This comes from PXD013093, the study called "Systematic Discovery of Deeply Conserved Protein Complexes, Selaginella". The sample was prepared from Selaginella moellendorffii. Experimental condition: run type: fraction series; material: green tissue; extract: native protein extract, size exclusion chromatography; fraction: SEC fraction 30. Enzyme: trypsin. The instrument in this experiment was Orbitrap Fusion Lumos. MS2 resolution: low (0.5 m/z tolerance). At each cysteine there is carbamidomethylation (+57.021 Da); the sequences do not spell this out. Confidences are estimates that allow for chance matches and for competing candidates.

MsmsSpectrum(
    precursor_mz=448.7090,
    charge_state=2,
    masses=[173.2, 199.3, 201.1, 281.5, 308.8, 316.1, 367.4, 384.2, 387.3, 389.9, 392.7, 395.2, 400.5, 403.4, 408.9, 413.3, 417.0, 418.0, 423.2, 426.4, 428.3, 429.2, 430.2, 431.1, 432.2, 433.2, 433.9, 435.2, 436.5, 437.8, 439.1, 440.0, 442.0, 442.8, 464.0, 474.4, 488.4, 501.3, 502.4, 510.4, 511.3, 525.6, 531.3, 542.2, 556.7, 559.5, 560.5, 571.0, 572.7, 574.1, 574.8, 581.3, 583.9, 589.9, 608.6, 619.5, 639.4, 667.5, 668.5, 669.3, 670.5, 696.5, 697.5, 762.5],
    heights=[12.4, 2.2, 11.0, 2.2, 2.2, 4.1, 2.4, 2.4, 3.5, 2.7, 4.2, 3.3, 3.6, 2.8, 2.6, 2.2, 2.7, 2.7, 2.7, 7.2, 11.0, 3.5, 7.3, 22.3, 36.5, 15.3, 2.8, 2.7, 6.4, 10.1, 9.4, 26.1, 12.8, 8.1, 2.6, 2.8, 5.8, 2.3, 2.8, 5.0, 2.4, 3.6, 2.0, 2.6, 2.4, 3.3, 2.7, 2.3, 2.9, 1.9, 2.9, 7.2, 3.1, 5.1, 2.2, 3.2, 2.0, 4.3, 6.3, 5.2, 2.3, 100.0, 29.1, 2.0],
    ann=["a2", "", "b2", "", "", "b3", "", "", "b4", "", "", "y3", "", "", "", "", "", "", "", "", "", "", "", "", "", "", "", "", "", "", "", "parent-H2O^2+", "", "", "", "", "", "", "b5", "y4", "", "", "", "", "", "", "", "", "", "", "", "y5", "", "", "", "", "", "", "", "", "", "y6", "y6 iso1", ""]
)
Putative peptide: TVDADGYR
Assignment confidence: high, 98%
Could also be: none
Modifications: none; Molecular formula: C37H57N11O15; Calculated mass: 895.4036 Da; Intensity explained: 43%; Bonds covered: 4 of 7; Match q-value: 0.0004